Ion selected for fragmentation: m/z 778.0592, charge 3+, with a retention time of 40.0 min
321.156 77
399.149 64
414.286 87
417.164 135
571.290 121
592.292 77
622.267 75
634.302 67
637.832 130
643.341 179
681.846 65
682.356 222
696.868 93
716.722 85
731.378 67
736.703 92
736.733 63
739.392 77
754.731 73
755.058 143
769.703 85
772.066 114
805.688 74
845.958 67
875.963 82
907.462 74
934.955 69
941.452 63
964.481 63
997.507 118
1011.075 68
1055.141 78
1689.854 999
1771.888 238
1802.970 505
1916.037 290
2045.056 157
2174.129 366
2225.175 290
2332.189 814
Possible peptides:
1. ASEELISQISPSKDVYLHC[Carbamidomethyl]R - 90%
PTMs: carbamidomethylation on C19; Mass error: +1.2 ppm; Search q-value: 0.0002; Measured neutral mass: 2331.156 Da; Order not shown by the fragments: A1-S2, S7-S10, P11-R20
Interpreted peaks: 399.149 b4-H2O+, 417.164 b4+, 637.832 y10++, 643.341 b6+, 772.066 precursor-H2O+++, 1689.854 y14+, 1802.970 y15+, 1916.037 y16+, 2045.056 y17+, 2174.129 y18+, 2332.189 precursor+

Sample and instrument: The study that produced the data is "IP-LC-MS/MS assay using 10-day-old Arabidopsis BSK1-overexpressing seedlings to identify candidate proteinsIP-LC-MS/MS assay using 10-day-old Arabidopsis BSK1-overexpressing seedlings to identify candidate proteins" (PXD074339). The material is from Arabidopsis thaliana. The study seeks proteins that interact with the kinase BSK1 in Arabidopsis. Sample conditions: material: seedlings; time: 10 days; extract: anti-GFP immunoprecipitation. The digestion used trypsin. These are CID spectra acquired on timsTOF Pro.